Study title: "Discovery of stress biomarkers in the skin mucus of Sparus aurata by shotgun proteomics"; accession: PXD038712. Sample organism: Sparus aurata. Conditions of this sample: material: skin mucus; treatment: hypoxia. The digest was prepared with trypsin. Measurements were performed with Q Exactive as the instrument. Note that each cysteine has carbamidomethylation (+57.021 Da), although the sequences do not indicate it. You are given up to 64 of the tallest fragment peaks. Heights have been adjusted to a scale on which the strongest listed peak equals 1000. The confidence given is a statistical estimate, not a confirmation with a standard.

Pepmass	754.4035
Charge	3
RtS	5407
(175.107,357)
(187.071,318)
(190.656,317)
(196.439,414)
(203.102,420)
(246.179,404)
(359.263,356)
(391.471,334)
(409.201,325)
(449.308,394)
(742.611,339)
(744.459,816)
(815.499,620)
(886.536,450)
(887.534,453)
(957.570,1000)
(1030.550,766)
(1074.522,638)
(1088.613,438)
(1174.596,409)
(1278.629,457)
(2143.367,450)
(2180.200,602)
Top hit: TTGESVRTQNVMAAASIANIVK - 0.90
Molecular formula: C94H165N29O33S | Precursor mass error: +1.8 ppm | Stretches of unproven order: G3-N10, S16-N19, V21-K22
Assignments: a2 = 175.11; GE internal = 187.07; b2 = 203.10; y2 = 246.18; y3 = 359.26; y7 = 744.46; y8 = 815.50; y9 = 886.54; y9 isotope = 887.53; y10 = 957.57; b10 = 1074.52; y11 = 1088.61